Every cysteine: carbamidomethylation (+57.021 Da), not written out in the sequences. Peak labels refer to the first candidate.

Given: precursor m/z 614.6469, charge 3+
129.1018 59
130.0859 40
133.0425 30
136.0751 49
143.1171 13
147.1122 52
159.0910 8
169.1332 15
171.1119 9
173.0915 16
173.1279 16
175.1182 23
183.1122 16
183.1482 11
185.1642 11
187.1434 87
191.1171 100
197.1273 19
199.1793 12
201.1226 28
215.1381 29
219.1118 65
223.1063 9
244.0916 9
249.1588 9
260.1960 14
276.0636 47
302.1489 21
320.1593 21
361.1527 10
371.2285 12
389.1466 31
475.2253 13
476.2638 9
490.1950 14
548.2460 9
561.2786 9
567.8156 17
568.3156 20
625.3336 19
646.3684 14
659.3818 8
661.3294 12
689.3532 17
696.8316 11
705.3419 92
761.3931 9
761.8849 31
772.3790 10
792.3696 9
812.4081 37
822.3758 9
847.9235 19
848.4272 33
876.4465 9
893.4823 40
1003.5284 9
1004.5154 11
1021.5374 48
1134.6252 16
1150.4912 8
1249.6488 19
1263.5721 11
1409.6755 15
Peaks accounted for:
| m/z | ion |
|---|---|
| 147.1122 | y1 |
| 260.1960 | y2 |
| 659.3818 | y5 |
| 893.4823 | y7 |
| 1021.5374 | y8 |
| 1134.6252 | y9 |
| 567.8156 | y9 2+ |
| 1249.6488 | y10 |
| 625.3336 | y10 2+ |
| 1409.6755 | y11 |
| 705.3419 | y11 2+ |
| 761.8849 | y12 2+ |
| 812.4081 | y13 2+ |
| 847.9235 | y14 2+ |
| 219.1118 | b2 |
| 320.1593 | b3 |
| 129.1018 | y1-H2O |
| 130.0859 | y1-NH3 |
| 371.2285 | y3-NH3 |
| 876.4465 | y7-NH3 |
| 1003.5284 | y8-H2O |
| 1004.5154 | y8-NH3 |
| 696.8316 | y11-NH3 2+ |
| 302.1489 | b3-H2O |
| 191.1171 | a2 |
| 173.0915 | AT internal |
| 187.1434 | TL-CO internal |
| 197.1273 | TL-H2O internal |
| 215.1381 | TL internal |
| 244.0916 | DQ internal |
| 276.0636 | CD internal |
| 389.1466 | LCD internal |
| 490.1950 | TLCD internal |
| 133.0425 | immonium C(cam) |
| 568.3156 | y9 2+ 13C |
| 848.4272 | y14 2+ 13C |
Candidate: FATLCDIQSFRDQLK
Probability correct: 0.99
Alternatives: none in contention
Mods: only the fixed ones | Theoretical neutral mass: 1840.9142 Da | Error: +2.5 ppm | Matched intensity: 75% | Bonds covered: 11 of 14 | From protein: LIM domain containing preferred translocation partner in lipoma (LPP, A0A671UR65) | Protein's organism: Sparus aurata | Residues the ladder does not order: S9-F10, R11-Q13

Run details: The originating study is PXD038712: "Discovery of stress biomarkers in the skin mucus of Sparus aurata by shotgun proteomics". This one is from Sparus aurata. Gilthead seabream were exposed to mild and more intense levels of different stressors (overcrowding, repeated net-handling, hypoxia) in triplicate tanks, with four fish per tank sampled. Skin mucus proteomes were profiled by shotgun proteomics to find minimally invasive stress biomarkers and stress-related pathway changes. Conditions of this sample: material: skin mucus; treatment: hypoxia. Digest: trypsin. Data were collected on Q Exactive.